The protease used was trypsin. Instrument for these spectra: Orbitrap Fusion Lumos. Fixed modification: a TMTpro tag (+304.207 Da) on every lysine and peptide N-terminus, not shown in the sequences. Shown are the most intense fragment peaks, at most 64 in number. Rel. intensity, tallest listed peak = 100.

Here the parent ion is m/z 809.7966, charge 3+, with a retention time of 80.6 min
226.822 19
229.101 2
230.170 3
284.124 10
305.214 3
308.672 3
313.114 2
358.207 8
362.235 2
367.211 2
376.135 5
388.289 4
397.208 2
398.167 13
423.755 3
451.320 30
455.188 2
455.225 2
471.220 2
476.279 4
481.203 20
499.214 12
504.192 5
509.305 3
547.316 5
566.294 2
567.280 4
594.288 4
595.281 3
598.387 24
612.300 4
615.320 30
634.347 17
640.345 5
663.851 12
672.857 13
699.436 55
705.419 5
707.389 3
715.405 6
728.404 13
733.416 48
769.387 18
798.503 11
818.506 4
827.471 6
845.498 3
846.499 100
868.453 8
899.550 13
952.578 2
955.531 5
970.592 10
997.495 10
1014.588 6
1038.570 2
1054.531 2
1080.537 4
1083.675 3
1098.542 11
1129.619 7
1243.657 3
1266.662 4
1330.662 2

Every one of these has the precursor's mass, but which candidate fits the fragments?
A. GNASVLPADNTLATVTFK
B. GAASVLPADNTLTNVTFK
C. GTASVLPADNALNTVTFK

A
Count of matched b and y ions: 16 for A, 5 for B and 6 for C.

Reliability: firm, 99%
Fragment assignments: 284.12 = PAD internal, 305.21 = whole tag, 362.24 = b1, 397.21 = LPAD internal, 398.17 = PADN internal, 451.32 = y1, 476.28 = b2, 499.21 = PADNT internal, 547.32 = b3, 598.39 = y2, 612.30 = PADNTL internal, 634.35 = b4, 699.44 = y3, 705.42 = a5, 715.41 = b5-H2O, 733.42 = b5, 798.50 = y4, 818.51 = a6, 846.50 = b6, 899.55 = y5, 952.58 = y6-H2O, 970.59 = y6, 1014.59 = b8, 1083.68 = y7, 1129.62 = b9, 1243.66 = b10